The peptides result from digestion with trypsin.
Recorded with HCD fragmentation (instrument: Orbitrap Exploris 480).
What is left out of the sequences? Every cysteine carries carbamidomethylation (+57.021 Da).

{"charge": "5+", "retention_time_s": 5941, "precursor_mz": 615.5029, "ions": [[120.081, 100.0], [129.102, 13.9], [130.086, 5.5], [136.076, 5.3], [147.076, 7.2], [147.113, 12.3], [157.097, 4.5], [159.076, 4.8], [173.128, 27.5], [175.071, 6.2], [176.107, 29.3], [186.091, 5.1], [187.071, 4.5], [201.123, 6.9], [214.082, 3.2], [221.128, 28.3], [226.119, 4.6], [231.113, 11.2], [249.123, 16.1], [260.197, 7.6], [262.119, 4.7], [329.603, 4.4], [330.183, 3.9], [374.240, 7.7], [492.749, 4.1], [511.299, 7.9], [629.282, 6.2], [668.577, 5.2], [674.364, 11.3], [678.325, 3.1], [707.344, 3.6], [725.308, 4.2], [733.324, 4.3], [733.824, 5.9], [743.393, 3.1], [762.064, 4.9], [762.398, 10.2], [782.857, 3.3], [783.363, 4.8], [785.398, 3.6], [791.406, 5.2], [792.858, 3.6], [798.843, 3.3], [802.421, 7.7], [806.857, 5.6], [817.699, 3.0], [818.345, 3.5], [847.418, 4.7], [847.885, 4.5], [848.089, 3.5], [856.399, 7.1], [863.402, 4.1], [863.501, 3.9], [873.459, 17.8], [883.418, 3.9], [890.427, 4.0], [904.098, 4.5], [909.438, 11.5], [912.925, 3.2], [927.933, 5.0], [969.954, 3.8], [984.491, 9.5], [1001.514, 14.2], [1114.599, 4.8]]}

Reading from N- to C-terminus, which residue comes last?
Residue: lysine (K).

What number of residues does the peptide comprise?
Length: 25 residues.

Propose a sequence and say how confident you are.
FTVGESCDRIKEEFNFLQAQYHNLK
Confidence in the match: 99%

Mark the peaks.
{"imm. F": 120.081, "y1-H2O": 129.102, "y1-NH3": 130.086, "imm. Y": 136.076, "y1": 147.113, "internal VG": 157.097, "internal GE-CO": 159.076, "internal TV-CO": 173.128, "internal GE": 187.071, "internal TV": 201.123, "a2": 221.128, "b2-H2O": 231.113, "b2": 249.123, "y2": 260.197, "internal FN": 262.119, "b3-H2O": 330.183, "y3": 374.240, "y8-NH3++": 492.749, "y4": 511.299, "y5": 674.364, "y6-NH3": 785.398, "y6": 802.421, "y20+++": 847.418, "y7": 873.459, "y21+++": 890.427, "y22+++": 909.438, "y8-NH3": 984.491, "y8": 1001.514, "y9": 1114.599}

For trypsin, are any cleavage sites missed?
2 found, after R9 and K11.

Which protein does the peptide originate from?
Transducin-like enhancer protein 3-B (LOC113506557, A0A7E5WWG4), residues 34 to 58.

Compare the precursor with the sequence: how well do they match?
m/z (calc) = 615.5025; error = +0.6 ppm.